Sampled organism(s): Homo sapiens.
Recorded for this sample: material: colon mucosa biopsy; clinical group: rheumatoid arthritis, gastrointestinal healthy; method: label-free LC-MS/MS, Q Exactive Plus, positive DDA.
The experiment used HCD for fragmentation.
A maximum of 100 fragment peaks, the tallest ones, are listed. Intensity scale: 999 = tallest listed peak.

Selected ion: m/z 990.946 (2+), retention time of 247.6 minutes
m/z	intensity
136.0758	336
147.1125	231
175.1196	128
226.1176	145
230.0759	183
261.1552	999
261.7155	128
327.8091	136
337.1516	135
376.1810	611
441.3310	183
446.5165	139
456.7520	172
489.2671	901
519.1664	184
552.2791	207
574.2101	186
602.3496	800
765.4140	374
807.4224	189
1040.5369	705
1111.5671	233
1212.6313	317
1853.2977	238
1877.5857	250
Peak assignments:
- 147.1125: y(1) +K
- 261.1552: y(2) +N
- 376.1810: y(3) +D
- 489.2671: y(4) +I
- 602.3496: y(5) +I
- 765.4140: y(6) +Y
- 1040.5369: y(8) +FQ
- 1111.5671: y(9) +A
- 1212.6313: y(10) +T
- 519.1664: b(5)-H2O
- 230.0759: internal-DN
- 552.2791: internal-FQYI
- 136.0758: immonium Y
Interpretation: C(cam)N(deam)GGFMTTAFQYIIDNK [98%]
Modifications: carbamidomethylation on C1 and deamidation on N2 | Formula: C87H129N21O28S2 | Calculated monoisotopic mass: 1979.8757 Da | Explained intensity: 75% | Cleavages seen: 9 of 16